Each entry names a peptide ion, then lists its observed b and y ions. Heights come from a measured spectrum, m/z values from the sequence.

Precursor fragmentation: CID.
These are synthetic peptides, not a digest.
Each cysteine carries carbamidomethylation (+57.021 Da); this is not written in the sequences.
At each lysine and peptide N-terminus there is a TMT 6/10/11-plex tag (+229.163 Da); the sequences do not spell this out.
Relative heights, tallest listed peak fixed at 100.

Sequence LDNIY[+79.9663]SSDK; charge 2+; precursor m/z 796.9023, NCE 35
343.254 16 b1
376.276 97 y1
458.281 100 b2
491.303 6 y2
572.324 26 b3
578.335 9 y3
665.367 18 y4
685.408 20 b4
908.396 24 y5
928.438 12 b5
1015.470 4 b6
1021.480 18 y6
1102.502 3 b7
1135.523 84 y7
1217.529 93 b8
1250.550 21 y8

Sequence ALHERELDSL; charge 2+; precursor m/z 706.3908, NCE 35
301.207 4 b1
414.291 5 b2
418.751 3 b5 2+
483.272 4 b6 2+
539.814 4 b7 2+
551.350 4 b3
576.288 1 y5
597.327 100 b8 2+
640.843 4 b9 2+
680.393 7 b4
732.389 6 y6
861.431 2 y7
998.490 5 y8
1111.574 3 y9

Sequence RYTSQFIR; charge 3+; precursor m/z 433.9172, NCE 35
175.119 29 y1
193.639 6 b1 2+
218.139 1 y3 2+
275.171 1 b2 2+
282.169 4 y4 2+
288.203 9 y2
325.695 3 b3 2+
369.211 9 b4 2+
376.208 2 y6 2+
386.271 3 b1
457.740 2 y7 2+
506.774 100 b6 2+
549.335 19 b2
563.330 64 y4
650.382 14 b3
737.414 1 b4
751.410 4 y6
865.473 5 b5
914.473 3 y7
1012.541 7 b6

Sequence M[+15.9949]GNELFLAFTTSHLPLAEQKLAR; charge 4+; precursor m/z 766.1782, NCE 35
422.782 10 y5 2+
502.310 7 y11 3+
531.321 7 y12 3+
548.270 7 b3
565.003 7 y13 3+
598.686 10 y14 3+
627.890 100 y9 2+
647.709 27 y15 3+
671.388 27 y16 3+
677.313 23 b4
684.432 43 y10 2+
709.083 27 y17 3+
716.498 7 y4
752.962 87 y11 2+
758.105 10 y18 3+
790.397 50 b5
795.800 7 y19 3+
796.478 53 y12 2+
838.814 17 y20 3+
844.557 3 y5
847.002 73 y13 2+
847.924 30 b13 2+
895.836 7 y22 3+
897.525 53 y14 2+
901.824 3 b20 3+
904.466 23 b14 2+
937.465 50 b6
939.519 13 b21 3+
963.198 23 b22 3+
971.060 97 y15 2+
973.599 7 y6
1006.578 67 y16 2+
1050.549 13 b7
1063.120 23 y17 2+
1109.574 7 b18 2+
1121.586 20 b8
1136.654 7 y18 2+
1254.773 20 y9
1268.655 3 b9

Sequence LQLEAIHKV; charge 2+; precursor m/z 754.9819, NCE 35
343.254 13 b1
471.313 21 b2
475.344 27 y2
517.813 1 b7 2+
519.829 5 y7 2+
583.858 3 y8 2+
584.397 16 b3
612.403 43 y3
696.442 100 b8 2+
713.440 36 b4
725.487 18 y4
784.477 27 b5
796.524 26 y5
897.561 37 b6
925.567 17 y6
1034.620 15 b7
1038.651 16 y7
1166.709 14 y8